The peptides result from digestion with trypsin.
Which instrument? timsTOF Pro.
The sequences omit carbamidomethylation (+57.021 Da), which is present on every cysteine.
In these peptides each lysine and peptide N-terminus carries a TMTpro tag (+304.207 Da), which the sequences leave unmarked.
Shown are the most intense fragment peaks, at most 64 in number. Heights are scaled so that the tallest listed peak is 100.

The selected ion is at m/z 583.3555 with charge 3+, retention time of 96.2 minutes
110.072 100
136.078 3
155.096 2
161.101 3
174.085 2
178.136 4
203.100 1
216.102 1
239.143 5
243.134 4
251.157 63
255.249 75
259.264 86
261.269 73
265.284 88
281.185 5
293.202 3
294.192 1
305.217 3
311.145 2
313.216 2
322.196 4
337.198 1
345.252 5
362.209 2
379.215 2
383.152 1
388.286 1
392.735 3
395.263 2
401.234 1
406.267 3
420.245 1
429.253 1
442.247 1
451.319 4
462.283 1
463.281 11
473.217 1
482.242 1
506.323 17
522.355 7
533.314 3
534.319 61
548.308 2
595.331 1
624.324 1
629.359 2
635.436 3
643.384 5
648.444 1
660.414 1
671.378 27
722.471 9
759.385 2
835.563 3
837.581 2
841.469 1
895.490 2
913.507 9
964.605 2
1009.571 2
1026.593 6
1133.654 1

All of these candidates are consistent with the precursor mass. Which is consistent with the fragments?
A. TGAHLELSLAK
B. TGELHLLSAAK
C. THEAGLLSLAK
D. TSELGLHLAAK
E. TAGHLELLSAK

It's A: TGAHLELSLAK. Number of matched b and y ions: 14 for A, 5 for B, 8 for C, 3 for D and 11 for E.

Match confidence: 0.99
Marked peaks: H immonium (110.072), b3 (534.319), b4 (671.378), a3 (506.323), b2 (463.281), b6 (913.507), y4 (722.471), y2 (522.355), b7 (1026.593), y9^2 (643.384), y1 (451.319), b1 (406.267), b5^2 (392.735), y3 (635.436), y5 (835.563), y6 (964.605), b8-H2O^2 (548.308), b6-H2O (895.490)